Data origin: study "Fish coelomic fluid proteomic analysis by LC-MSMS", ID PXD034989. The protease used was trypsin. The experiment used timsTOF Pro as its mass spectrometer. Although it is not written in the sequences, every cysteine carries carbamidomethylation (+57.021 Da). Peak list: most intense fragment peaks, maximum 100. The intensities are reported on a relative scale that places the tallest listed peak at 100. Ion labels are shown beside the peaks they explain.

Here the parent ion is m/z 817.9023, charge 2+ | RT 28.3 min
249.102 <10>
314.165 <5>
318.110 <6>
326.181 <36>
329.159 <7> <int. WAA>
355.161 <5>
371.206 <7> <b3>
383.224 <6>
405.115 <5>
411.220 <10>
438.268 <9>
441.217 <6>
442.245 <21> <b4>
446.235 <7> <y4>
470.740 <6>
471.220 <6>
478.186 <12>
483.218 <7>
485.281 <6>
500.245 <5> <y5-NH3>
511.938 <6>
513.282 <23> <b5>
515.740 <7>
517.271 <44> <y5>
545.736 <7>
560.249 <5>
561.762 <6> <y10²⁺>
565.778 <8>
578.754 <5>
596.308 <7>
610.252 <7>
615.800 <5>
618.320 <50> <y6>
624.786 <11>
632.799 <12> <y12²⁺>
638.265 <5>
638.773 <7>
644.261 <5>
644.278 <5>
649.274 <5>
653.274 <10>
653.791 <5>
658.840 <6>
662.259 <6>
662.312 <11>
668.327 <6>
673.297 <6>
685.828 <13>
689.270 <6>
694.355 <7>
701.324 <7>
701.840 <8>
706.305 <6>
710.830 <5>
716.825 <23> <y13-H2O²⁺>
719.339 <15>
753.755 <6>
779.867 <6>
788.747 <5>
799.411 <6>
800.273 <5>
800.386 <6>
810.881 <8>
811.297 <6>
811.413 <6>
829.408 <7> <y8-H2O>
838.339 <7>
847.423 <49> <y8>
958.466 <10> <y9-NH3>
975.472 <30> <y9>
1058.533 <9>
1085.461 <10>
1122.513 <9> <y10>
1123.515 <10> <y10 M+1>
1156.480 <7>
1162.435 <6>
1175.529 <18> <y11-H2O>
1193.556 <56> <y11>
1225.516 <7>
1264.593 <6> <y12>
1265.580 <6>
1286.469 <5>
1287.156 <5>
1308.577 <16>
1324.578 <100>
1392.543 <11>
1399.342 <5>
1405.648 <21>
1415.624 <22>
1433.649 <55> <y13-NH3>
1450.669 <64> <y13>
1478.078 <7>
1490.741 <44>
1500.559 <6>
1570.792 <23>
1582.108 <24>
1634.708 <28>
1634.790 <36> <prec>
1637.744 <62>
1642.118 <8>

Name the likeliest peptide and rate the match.
AIWAAM(+15.99)QTQTANNAK (very strong)

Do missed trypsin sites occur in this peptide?
No, none.